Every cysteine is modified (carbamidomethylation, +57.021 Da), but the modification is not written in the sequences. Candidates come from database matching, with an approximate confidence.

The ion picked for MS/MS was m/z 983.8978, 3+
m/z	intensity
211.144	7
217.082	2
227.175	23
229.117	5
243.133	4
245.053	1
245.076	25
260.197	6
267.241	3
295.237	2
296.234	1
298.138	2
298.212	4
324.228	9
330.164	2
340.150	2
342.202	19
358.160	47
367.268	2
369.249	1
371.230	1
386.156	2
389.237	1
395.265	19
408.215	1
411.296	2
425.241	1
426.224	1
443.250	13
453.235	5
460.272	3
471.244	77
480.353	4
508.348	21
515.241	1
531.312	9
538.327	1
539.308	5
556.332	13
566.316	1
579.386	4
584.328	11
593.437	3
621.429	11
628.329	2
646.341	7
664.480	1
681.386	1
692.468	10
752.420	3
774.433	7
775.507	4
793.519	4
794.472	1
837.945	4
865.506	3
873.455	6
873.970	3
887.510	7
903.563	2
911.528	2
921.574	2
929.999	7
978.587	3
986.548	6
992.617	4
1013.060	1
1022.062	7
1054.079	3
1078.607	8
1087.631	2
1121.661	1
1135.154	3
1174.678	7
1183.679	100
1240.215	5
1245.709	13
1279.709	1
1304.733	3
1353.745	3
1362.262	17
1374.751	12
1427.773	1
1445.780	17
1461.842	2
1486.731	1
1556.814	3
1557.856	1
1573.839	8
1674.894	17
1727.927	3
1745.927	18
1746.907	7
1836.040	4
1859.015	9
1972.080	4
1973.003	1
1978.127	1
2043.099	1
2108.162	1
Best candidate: LIDEIPIIALLATQAEGTTVIKDAAELK (prob. 99%)
Theoretical neutral mass: 2948.6686 Da
Precursor error: +1.0 ppm
Explained intensity: 87%
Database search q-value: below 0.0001
Protein match: 3-phosphoshikimate 1-carboxyvinyltransferase (aroA, P20691)
Species: Bacillus subtilis
Measured neutral mass: 2948.672 Da
Residues whose order the peaks leave open: G17-T18, T19-V20, L27-K28
Ions assigned:
  211.144 int IP
  217.082 int DE-CO
  227.175 b2
  229.117 int ID
  243.133 int EI
  245.076 int DE
  260.197 y2
  298.212 int IIA
  324.228 int IPI
  340.150 int IDE-H2O
  342.202 b3
  358.160 int IDE
  369.249 int ALLA
  371.230 y3-H2O
  389.237 y3
  395.265 int PIIA
  411.296 int IIAL
  443.250 y4-NH3
  453.235 b4-H2O
  460.272 y4
  471.244 b4
  508.348 int PIIAL
  531.312 y5
  556.332 a5
  566.316 b5-H2O
  584.328 b5
  621.429 int PIIALL
  628.329 y6-H2O
  646.341 y6
  681.386 b6
  774.433 y7
  794.472 b7
  837.945 y16^2
  873.455 y17^2
  887.510 y8
  929.999 y18^2
  978.587 b9
  986.548 y19^2
  1013.060 y20-H2O^2
  1022.062 y20^2
  1078.607 y21^2
  1087.631 y10
  1135.154 y22^2
  1174.678 y23-H2O^2
  1183.679 y23^2
  1240.215 y24^2
  1245.709 y12
  1304.733 y25^2
  1353.745 y26-NH3^2
  1362.262 y26^2
  1374.751 y13
  1427.773 y14-H2O
  1445.780 y14
  1556.814 y15-NH3
  1573.839 y15
  1674.894 y16
  1727.927 y17-H2O
  1745.927 y17
  1859.015 y18
  1972.080 y19
  2043.099 y20

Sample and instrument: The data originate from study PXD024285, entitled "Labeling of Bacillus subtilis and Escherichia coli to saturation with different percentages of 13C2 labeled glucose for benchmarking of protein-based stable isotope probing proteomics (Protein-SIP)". The study covers Escherichia coli and Bacillus subtilis subsp. subtilis 6051-HGW. The sample: strain: ATCC 6051; material: cells; medium: Bacillus minimal medium with glucose; treatment: glucose-2-13C labeling; dose: 0% 13C2 glucose (natural abundance). Cleavage enzyme: trypsin. The peptide ions were fragmented by HCD; the mass spectrometer was Q Exactive Plus.